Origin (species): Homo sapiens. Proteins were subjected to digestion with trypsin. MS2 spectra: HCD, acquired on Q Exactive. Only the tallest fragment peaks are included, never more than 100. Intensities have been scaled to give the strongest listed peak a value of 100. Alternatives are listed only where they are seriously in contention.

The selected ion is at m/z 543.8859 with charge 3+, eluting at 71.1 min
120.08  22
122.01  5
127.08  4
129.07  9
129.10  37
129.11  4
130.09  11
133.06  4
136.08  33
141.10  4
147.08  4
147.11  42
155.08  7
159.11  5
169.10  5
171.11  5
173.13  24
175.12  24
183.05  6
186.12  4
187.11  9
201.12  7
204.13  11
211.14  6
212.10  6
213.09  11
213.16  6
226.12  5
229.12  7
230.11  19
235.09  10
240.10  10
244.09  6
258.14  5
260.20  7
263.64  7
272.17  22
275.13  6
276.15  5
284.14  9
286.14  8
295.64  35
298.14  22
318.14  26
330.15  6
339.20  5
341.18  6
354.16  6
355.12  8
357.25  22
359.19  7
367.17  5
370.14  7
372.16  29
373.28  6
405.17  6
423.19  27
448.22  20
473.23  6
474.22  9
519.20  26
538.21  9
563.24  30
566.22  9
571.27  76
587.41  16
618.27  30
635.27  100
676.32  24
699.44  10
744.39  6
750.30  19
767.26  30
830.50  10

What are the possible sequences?
AYHM[Oxidation]VC[Methylthio]LDPDM[Oxidation]EK
Chance of being right: 99%

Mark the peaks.
y1-H2O: 129.10
y1-NH3: 130.09
immonium Y: 136.08
y1: 147.11
y2-H2O: 258.14
y2: 276.15
y5-CH4SO 2+: 286.14
y5 2+: 318.14
b3-H2O: 354.16
y3-CH4SO: 359.19
b3: 372.16
y3-H2O: 405.17
y3: 423.19
y4-CH4SO: 474.22
b4: 519.20
y4: 538.21
y5-CH4SO: 571.27
b5: 618.27
y5: 635.27
y6: 750.30
b6: 767.26

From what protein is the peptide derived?
Chromodomain-helicase-DNA-binding protein 4 (CHD4, Q14839), residues 391 to 403.

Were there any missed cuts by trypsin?
No missed sites.